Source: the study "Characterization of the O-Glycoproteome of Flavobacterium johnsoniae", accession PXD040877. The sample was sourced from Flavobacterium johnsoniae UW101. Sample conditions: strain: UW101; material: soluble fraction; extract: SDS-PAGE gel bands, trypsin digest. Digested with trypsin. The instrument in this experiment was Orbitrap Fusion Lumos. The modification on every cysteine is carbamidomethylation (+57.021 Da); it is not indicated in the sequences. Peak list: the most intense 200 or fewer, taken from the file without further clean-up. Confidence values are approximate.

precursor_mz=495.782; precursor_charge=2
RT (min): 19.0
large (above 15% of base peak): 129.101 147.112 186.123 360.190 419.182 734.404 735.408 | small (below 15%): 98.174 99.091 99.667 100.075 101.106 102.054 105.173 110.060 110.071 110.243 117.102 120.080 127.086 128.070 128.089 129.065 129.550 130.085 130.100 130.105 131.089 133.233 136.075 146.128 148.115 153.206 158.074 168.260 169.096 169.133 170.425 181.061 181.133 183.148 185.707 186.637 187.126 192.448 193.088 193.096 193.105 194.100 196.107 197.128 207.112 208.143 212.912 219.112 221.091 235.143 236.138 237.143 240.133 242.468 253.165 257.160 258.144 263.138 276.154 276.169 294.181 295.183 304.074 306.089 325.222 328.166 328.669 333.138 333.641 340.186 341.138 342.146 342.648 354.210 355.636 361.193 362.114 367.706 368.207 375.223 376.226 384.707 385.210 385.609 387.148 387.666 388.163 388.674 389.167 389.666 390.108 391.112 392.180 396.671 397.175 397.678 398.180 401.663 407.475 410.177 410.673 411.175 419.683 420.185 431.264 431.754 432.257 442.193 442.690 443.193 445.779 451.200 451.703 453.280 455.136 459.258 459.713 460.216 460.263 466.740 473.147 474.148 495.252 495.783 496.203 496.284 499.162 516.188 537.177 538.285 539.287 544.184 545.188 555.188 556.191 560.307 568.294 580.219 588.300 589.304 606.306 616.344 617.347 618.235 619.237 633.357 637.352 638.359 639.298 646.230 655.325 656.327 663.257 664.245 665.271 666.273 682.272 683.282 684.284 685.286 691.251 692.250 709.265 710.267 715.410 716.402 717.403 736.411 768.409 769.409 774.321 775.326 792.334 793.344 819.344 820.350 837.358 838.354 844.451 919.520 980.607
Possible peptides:
1. AGKPVYVEK, 99%
PTMs: none
Calculated monoisotopic mass: 989.5546 Da
Bonds covered: 8 of 8
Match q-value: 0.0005
Neutral mass: 989.549 Da
Residues whose order the peaks leave open: none
Assigned peaks: 147.112 y1, 276.154 y2, 375.223 y3, 538.285 y4, 637.352 y5, 734.404 y6, 367.706 y6 2+, 431.754 y7 2+, 919.520 y8, 129.065 b2, 257.160 b3, 354.210 b4, 453.280 b5, 616.344 b6, 715.410 b7, 844.451 b8, 129.101 y1-H2O, 130.085 y1-NH3, 258.144 y2-H2O, 240.133 b3-NH3, 169.096 b4-NH3 2+, 495.783 precursor 2+, 325.222 int(KPV), 360.190 int(PVY), 392.180 int(YVE), 459.258 int(PVYV), 588.300 int(PVYVE), 101.106 imm(K), 102.054 imm(E), 136.075 imm(Y), 131.089 y1-NH3 isotope, 148.115 y1 isotope, 361.193 int(PVY) isotope, 368.207 y6 2+ isotope, 376.226 y3 isotope, 432.257 y7 2+ isotope, 460.263 int(PVYV) isotope, 496.284 precursor 2+ isotope, 539.287 y4 isotope, 589.304 int(PVYVE) isotope, 617.347 b6 isotope, 638.359 y5 isotope, 735.408 y6 isotope, 736.411 y6 2nd isotope